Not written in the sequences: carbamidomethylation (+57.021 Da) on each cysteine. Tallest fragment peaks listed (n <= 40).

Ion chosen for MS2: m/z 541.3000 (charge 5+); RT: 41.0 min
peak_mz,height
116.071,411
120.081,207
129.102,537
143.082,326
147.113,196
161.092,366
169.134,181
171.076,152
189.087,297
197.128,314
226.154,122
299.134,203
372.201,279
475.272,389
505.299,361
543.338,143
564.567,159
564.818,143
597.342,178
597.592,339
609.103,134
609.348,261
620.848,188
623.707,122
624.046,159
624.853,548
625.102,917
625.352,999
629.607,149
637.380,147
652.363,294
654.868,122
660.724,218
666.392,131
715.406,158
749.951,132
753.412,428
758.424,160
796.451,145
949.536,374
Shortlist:
1. STQLEM(+15.99)QLEKPKPVKPVTFSTGIK (prob. 0.99)
Error: -3.3 ppm
Bond coverage: 12 of 23
Protein match: CDK-activating kinase assembly factor MAT1 (MNAT1, P51948)
Position in protein: 205-228
Marked peaks:
147.113: y(1)
505.299: y(5)
652.363: y(6)
753.412: y(7)
949.536: y(9)
475.272: y(9) 2+
637.380: y(12) 2+
749.951: y(14) 2+
623.707: y(17) 3+
666.392: y(18) 3+
715.406: y(19) 3+
758.424: y(20) 3+
189.087: b(2)
129.102: y(1)-H2O
171.076: b(2)-H2O
299.134: b(3)-H2O
161.092: a(2)
120.081: imm(F)
624.046: y(17) 3+ iso1

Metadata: Biological source: Homo sapiens. The digest was prepared with trypsin. The data were collected using HCD fragmentation.